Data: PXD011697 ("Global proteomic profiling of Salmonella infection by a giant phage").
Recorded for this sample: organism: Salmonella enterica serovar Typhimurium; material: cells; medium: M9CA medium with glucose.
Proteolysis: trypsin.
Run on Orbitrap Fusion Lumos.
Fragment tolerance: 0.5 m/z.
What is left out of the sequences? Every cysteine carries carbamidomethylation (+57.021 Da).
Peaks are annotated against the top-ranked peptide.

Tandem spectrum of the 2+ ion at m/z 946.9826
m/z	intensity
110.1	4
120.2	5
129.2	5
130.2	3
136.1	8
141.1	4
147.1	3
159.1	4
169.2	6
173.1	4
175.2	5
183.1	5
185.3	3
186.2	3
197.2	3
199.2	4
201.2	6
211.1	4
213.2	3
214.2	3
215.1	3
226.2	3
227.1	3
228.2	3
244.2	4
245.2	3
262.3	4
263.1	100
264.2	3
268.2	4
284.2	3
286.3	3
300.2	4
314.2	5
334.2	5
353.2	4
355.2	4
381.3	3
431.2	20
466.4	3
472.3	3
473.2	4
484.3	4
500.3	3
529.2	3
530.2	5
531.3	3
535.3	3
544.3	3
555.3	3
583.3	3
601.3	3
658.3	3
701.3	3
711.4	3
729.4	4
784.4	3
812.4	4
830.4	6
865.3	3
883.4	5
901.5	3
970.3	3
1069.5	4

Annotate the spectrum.
mz,ion
263.1,y2
334.2,y3
431.2,y4
530.2,y5
201.2,b2
300.2,b3
500.3,b5
601.3,b6
658.3,b7
729.4,b8
830.4,b9
901.5,b10
183.1,b2-H2O
583.3,b6-H2O
711.4,b8-H2O
812.4,b9-H2O
883.4,b10-H2O
1069.5,b12-H2O
173.1,a2
472.3,a5
701.3,a8
120.2,imm(F)
136.1,imm(Y)

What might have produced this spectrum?
EAVEATGATASVIYVPAPF 99%

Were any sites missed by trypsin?
Zero.

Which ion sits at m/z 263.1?
Ion: y2. m/z: 263.1. Corresponds to the last 2 residues (PF), charge 1+.

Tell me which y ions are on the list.
y2, y3, y4 and y5.

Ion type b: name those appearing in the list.
b2, b3, b5, b6, b7, b8, b9 and b10.